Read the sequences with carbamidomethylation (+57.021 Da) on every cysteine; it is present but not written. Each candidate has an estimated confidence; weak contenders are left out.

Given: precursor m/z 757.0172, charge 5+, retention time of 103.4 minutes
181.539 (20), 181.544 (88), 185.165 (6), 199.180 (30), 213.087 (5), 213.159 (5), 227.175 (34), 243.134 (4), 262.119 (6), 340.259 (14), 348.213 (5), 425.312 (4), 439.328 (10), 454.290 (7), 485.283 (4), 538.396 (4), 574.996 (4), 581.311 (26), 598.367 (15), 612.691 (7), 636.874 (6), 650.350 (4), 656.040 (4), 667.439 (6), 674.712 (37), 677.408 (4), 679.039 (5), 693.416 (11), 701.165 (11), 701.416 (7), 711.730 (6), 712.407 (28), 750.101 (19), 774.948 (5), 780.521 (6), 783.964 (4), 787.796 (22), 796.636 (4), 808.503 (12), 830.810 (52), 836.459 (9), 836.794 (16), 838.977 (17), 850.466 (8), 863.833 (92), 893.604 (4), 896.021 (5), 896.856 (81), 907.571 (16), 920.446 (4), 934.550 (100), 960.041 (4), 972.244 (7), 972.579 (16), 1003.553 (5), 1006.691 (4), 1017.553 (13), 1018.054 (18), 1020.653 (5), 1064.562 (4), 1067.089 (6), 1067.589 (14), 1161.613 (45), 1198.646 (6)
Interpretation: VATGKLPINHQIIYQLQ(+0.98)DVFNLLPDVSLQEFVK
Match probability: 0.75
Close rivals: VATGKLPINHQIIYQ(+0.98)LQDVFNLLPDVSLQEFVK (0.05)
The site of the modification is ambiguous.
Taxon: Homo sapiens
Matched peaks (top candidate):
* 581.311 = y10++
* 636.874 = b12++
* 650.350 = y5
* 693.416 = b13++
* 711.730 = b19+++
* 774.948 = b14++
* 836.459 = b22+++
* 836.794 = b22+++ M+1
* 838.977 = b15++
* 850.466 = y7
* 960.041 = b17++
* 1017.553 = b18++
* 1018.054 = b18++ M+1
* 1064.562 = y9
* 1067.089 = b19++
* 1067.589 = b19++ M+1
* 1161.613 = y10

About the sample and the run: Source species: Homo sapiens. Conditions of this sample: strain: HCT116; material: cells; genotype: RPN11 biotin-TEV tagged knock-in; treatment: in situ SDA UV crosslinking. The protein sample was treated with trypsin for digestion. Data acquired on Orbitrap Eclipse.